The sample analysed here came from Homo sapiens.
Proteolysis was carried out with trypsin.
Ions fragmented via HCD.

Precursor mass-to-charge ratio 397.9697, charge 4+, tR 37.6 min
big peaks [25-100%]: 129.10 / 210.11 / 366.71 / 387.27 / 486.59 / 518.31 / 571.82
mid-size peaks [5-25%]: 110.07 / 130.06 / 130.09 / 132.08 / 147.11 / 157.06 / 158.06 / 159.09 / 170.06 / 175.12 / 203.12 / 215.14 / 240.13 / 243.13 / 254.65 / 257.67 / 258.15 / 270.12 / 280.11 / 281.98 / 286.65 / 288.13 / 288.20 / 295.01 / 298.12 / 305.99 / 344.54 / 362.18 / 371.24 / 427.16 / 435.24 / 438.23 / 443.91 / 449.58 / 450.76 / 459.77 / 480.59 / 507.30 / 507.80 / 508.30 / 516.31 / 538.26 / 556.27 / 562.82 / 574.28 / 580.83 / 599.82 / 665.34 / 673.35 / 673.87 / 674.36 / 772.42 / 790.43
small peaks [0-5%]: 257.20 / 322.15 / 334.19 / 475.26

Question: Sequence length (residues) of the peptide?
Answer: The peptide has 12 residues.

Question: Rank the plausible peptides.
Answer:
1. LEWELKEEEKKK	99%

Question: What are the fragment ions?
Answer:
- y1, 147.11
- y6, 790.43
- y7(2+), 459.77
- y8(2+), 516.31
- y8(3+), 344.54
- y9(2+), 580.83
- y10(2+), 673.87
- y10(3+), 449.58
- b2, 243.13
- y1-H2O, 129.10
- y1-NH3, 130.09
- y2-H2O, 257.20
- y4-H2O(2+), 257.67
- y6-H2O, 772.42
- y7-H2O(2+), 450.76
- y8-H2O(2+), 507.30
- y8-NH3(2+), 507.80
- y9-H2O(2+), 571.82
- a2, 215.14
- immonium W, 159.09
- y8-NH3(2+) isotope, 508.30

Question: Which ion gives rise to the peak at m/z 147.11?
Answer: The signal at m/z 147.11 is annotated y1: the last residue (K), charge 1+.